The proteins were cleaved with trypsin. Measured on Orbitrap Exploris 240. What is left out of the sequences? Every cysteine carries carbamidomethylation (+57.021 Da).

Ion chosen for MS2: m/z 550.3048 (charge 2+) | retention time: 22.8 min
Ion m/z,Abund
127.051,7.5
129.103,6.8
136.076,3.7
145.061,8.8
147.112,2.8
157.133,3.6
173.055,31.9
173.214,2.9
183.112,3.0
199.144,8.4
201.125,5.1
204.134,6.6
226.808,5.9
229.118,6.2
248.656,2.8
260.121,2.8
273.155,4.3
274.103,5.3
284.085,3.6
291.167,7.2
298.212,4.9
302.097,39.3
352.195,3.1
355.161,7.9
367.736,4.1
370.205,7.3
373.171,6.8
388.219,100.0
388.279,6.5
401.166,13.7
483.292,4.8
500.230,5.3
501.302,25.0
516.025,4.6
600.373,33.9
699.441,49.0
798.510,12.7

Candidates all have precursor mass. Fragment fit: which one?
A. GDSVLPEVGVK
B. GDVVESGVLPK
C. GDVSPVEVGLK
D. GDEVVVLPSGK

GDEVVVLPSGK, labeled D. Counting the matched b and y ions gives 2 for A, 4 for B, 2 for C and 12 for D.

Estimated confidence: near certain
Matched peaks: {"y1-H2O": 129.103, "a2": 145.061, "y1": 147.112, "b2": 173.055, "internal VV": 199.144, "internal EV-CO": 201.125, "y2": 204.134, "internal EV": 229.118, "y3-H2O": 273.155, "a3": 274.103, "b3-H2O": 284.085, "y3": 291.167, "internal VVV": 298.212, "b3": 302.097, "y4-H2O": 370.205, "a4": 373.171, "y4": 388.219, "b4": 401.166, "y5-H2O": 483.292, "b5": 500.230, "y5": 501.302, "y6": 600.373, "y7": 699.441, "y8": 798.510}